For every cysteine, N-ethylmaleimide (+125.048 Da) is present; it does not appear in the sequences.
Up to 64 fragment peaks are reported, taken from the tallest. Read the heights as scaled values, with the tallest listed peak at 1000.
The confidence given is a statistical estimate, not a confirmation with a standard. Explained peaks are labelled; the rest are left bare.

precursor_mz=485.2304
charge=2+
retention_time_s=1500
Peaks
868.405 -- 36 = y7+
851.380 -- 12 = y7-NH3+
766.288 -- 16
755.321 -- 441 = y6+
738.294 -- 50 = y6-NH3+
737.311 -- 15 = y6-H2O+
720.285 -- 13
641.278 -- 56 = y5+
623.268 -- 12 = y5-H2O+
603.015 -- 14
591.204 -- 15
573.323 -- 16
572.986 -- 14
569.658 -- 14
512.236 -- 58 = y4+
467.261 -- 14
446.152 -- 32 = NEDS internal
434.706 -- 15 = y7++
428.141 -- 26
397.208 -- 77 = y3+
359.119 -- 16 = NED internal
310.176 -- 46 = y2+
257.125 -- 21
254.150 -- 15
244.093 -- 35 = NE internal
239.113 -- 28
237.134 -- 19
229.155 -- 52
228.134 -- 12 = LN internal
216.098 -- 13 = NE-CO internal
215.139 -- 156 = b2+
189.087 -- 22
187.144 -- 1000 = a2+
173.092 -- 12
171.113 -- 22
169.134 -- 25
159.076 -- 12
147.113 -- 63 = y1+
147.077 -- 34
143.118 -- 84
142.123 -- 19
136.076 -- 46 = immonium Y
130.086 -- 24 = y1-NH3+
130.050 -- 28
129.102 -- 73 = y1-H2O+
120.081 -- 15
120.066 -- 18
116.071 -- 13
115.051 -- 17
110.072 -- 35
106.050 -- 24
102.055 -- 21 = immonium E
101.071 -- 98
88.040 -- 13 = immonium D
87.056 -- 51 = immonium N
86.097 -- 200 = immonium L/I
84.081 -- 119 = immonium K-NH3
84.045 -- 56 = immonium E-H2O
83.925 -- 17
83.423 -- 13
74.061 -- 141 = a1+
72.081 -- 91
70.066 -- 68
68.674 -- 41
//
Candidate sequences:
#1 TLNEDSYK, probability 99%
Mods: none; Precursor mass error: +1.2 ppm; Bonds covered: 7 of 7; Neutral mass: 968.446 Da

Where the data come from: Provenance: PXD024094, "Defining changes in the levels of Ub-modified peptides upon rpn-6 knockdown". In terms of species, the sample is from Caenorhabditis elegans. Sample conditions: material: whole worms; genotype: wild type; time: day 5 of adulthood; extract: diGly (K-ε-GG) peptide enrichment; treatment: vector RNAi (control). The digesting enzyme was trypsin. Acquisition: HCD on Q Exactive HF.